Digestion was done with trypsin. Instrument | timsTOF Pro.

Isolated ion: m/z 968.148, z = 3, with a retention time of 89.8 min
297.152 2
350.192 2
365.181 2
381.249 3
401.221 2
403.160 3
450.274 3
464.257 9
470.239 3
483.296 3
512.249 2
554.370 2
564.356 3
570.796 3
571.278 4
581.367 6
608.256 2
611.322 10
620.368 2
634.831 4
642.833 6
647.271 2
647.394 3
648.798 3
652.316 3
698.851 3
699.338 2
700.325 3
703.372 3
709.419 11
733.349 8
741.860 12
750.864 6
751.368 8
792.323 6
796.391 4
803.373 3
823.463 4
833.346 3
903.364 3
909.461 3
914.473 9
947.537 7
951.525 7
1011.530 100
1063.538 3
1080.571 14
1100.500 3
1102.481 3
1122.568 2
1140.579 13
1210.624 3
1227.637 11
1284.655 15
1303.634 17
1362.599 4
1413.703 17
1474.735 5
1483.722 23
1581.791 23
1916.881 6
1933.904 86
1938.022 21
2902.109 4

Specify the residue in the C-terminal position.
Lysine, symbol K.

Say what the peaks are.
365.181 is y3, 381.249 is b4, 401.221 is internal-PGFV, 464.257 is y4, 470.239 is internal-VQNQ, 570.796 is y10(2+), 581.367 is b6, 611.322 is y5, 652.316 is y11(2+), 709.419 is b7, 823.463 is b8, 914.473 is y8, 947.537 is y9-CH4SO, 951.525 is b9, 1011.530 is y9, 1063.538 is b10-NH3, 1080.571 is b10, 1122.568 is y10-H2O, 1140.579 is y10, 1210.624 is b11-NH3, 1227.637 is b11, 1284.655 is b12, 1303.634 is y11, 1413.703 is b13, 1483.722 is b14-NH3, 1581.791 is b15-H2O, 1933.904 is y17-H2O

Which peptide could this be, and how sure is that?
IGPLTVQNQEFGESVYEPGFVFVM(ox)AK (prob. 0.99)

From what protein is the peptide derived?
Nothepsin (LOC115189933, A0A674BUV9, Salmo trutta), residues 160 to 185 (shared; other genes: 1).

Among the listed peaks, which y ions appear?
y3, y4, y5, y8, y9, y10 and y11.

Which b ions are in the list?
b4, b6, b7, b8, b9, b10, b11, b12 and b13.

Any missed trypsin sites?
Zero.